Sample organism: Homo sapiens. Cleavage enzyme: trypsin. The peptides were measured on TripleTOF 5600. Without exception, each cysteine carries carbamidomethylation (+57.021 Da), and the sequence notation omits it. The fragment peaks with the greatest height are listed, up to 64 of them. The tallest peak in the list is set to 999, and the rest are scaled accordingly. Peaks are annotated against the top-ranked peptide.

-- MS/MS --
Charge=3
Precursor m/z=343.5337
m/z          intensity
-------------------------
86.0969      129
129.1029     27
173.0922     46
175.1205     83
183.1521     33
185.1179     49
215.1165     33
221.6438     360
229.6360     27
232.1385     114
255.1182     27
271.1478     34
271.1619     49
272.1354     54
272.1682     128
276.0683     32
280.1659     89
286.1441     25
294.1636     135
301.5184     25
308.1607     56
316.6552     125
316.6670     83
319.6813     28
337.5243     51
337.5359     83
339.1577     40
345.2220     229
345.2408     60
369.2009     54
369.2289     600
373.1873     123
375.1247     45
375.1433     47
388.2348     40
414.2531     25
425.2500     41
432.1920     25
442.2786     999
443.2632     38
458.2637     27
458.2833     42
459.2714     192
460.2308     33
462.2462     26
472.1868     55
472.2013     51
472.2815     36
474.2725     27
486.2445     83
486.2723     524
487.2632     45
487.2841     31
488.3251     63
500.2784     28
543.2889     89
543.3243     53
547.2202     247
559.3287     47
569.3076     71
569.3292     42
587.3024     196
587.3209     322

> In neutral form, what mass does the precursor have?
Subtract 1.00728 from the m/z and multiply the result by 3: 1027.579 Da.

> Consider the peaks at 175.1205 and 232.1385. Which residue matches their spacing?
The residue mass of glycine (G) is 57.0215, which matches the gap of 57.0180.

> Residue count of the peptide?
9 amino acid residues.

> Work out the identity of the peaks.
175.1205 y1 +R, 232.1385 y2 +G, 345.2220 y3 +L, 442.2786 y4 +P, 221.6438 y4^2+, 543.3243 y5 +T, 272.1682 y5^2+, 272.1354 b2 +DR, 373.1873 b3 +T, 486.2723 b4 +L, 587.3209 b5 +T, 294.1636 b5^2+, 215.1165 y2-17, 425.2500 y4-17, 569.3076 b5-18, 337.5243 parent-18^3+, 86.0969 imm L/I

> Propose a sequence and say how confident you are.
DRTLTPLGR (secure, 99%)

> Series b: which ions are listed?
b2, b3, b4 and b5.

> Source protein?
Serine/threonine-protein phosphatase PGAM5, mitochondrial (PGAM5, Q96HS1), residues 117 to 125.

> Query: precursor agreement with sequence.
Compared with the calculated m/z (343.5331), the error amounts to +1.8 ppm.

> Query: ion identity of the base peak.
Ion: y4. m/z: 442.2786. Corresponds to the last 4 residues (PLGR), charge 1+.